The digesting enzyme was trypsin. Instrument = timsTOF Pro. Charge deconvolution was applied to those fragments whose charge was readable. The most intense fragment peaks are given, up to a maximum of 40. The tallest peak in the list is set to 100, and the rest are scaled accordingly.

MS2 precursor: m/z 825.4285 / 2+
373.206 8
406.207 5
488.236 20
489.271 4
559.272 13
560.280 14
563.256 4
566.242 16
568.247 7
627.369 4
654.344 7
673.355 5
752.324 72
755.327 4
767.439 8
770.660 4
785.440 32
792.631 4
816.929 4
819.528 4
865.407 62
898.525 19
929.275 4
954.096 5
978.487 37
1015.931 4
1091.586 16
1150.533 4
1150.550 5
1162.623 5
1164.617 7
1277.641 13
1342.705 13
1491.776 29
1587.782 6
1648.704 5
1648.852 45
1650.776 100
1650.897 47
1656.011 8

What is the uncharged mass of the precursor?
1648.842 Da [(m/z − 1.00728) × 2].

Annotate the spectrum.
- b3, 373.206
- y3, 406.207
- b4, 488.236
- b5, 559.272
- y4, 566.242
- b6-18, 654.344
- y5, 752.324
- b7-18, 767.439
- b7, 785.440
- y6, 865.407
- b8, 898.525
- y7, 978.487
- y8, 1091.586
- y9, 1162.623
- y10, 1277.641
- y11, 1491.776

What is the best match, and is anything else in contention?
- SAK[hydroxyisobutyryl]DALLLWC[Carbamidomethyl]QMK (90%)

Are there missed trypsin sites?
Missed sites: 0.

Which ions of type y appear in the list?
y3, y4, y5, y6, y7, y8, y9, y10 and y11.

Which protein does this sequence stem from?
Spectrin beta chain, erythrocytic (Sptb, P15508), residues 174 to 186; it is shared, with other genes numbering 3.

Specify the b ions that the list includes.
b3, b4, b5, b7 and b8.